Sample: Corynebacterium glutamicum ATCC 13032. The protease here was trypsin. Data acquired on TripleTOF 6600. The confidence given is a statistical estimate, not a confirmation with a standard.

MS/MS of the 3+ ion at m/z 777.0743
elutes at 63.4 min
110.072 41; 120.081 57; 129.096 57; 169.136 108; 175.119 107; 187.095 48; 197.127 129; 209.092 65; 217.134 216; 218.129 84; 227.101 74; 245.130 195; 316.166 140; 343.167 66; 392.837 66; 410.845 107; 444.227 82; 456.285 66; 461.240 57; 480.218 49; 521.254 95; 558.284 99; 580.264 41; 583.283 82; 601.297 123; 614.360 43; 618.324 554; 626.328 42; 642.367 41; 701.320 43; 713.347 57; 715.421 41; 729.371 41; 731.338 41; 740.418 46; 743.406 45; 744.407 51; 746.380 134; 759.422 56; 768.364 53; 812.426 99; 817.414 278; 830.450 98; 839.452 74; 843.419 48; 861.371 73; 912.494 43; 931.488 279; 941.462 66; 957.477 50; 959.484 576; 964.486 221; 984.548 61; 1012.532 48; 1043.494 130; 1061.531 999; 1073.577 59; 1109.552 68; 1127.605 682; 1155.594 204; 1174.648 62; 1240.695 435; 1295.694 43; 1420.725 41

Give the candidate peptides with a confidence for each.
VSLRGETSEPVIPFAQPGSTTR
Reliability: 99%
Lower-ranked matches: n/a

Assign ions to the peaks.
Imm-F = 120.081, y1 = 175.119, int. PV = 197.127, int. EP-H2O = 209.092, int. PF-CO = 217.134, int. EP = 227.101, int. PF = 245.130, int. PFA = 316.166, int. PFAQ = 444.227, b4 = 456.285, y6-NH3 = 601.297, a6 = 614.360, y6 = 618.324, b12-NH3++ = 626.328, b6 = 642.367, b7 = 743.406, y7 = 746.380, b8-H2O = 812.426, y8 = 817.414, b8 = 830.450, a9 = 931.488, b9-H2O = 941.462, b9 = 959.484, y9 = 964.486, y10 = 1061.531, a11 = 1127.605, b11 = 1155.594

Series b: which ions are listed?
b4, b6, b7, b8, b9 and b11.

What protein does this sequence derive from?
Iron-sulfur cluster carrier protein (Cgl1123, Q8NRC9), residues 93 to 114.